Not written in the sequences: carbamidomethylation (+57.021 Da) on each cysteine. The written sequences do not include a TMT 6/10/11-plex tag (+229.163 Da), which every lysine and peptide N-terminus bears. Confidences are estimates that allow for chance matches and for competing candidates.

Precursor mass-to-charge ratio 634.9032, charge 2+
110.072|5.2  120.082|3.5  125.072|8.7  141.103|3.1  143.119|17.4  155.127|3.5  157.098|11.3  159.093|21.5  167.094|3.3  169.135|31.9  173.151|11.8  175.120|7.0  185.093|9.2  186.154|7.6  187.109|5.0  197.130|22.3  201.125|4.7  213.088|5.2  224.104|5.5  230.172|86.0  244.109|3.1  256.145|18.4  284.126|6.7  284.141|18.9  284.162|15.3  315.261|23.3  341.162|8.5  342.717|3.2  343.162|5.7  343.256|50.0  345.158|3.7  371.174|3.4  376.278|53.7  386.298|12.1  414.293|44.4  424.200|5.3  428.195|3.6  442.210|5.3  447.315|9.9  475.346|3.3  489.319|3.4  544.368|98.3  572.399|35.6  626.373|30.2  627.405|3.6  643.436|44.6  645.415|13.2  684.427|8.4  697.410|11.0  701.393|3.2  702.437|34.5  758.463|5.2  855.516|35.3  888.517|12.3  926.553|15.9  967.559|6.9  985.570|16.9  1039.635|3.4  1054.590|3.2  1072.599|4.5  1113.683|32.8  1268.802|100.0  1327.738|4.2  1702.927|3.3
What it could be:
1) LAPDAPVK, 0.99
Calculated mass: 1267.7906 Da | Precursor mass error: +1.0 ppm | Explained intensity: 51% | Neutral mass: 1267.792 Da
Fragment ions: 376.278 y1, 475.346 y2, 572.399 y3, 643.436 y4, 758.463 y5, 855.516 y6, 926.553 y7, 343.256 b1, 414.293 b2, 626.373 b4, 697.410 b5, 315.261 a1, 386.298 a2, 1268.802 p, 284.126 int APD, 230.172 whole tag

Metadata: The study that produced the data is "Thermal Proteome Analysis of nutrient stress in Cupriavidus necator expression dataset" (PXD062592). This one is from Cupriavidus necator H16. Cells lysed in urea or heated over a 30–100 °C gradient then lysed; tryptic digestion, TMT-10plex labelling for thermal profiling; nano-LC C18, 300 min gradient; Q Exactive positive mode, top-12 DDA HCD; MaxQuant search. Conditions of this sample: strain: H16; material: cells. Proteins were digested with trypsin. Spectra were acquired on Q Exactive. Charge deconvolution was applied to those fragments whose charge was readable.